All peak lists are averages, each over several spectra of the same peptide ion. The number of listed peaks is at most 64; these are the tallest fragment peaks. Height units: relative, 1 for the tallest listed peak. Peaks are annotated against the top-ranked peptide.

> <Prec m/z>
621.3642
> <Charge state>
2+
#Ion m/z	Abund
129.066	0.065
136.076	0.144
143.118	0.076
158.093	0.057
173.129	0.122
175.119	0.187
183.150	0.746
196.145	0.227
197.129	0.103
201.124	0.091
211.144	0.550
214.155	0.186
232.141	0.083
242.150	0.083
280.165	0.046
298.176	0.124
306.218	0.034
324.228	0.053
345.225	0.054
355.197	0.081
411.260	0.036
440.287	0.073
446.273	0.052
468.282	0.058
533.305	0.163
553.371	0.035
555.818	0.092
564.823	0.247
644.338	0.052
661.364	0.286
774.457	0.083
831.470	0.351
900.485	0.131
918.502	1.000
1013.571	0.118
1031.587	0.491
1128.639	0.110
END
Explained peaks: y1 (175.119); y2 (232.141); y3 (345.225); y4 (446.273); y5 (533.305); y6 (661.364); y8 (831.470); y9 (918.502); y10 (1031.587); y11 (1128.639); y11²⁺ (564.823); b2 (211.144); b3 (324.228); b4 (411.260); b5 (468.282); y1-NH3 (158.093); y6-NH3 (644.338); y9-H2O (900.485); y10-H2O (1013.571); y11-H2O²⁺ (555.818); b3-H2O (306.218); a2 (183.150); a5 (440.287); internal LS-CO (173.129); internal LS (201.124); internal IQ-CO (214.155); internal IQ (242.150); internal PLS-H2O (280.165); internal PLS (298.176); internal PLSG (355.197)
Ranking:
  LPLSGIQSTLGR | very strong, 99%
Chemical formula: C54H96N16O17
Monoisotopic mass: 1240.7139 Da
Matched intensity: 89%
Source protein: Hydrogenase-1 large chain (hyaB, P0ACD8)
Protein positions: 440-451
Taxon: Escherichia coli

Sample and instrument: The analysed material came from Escherichia coli. Fragmentation = HCD.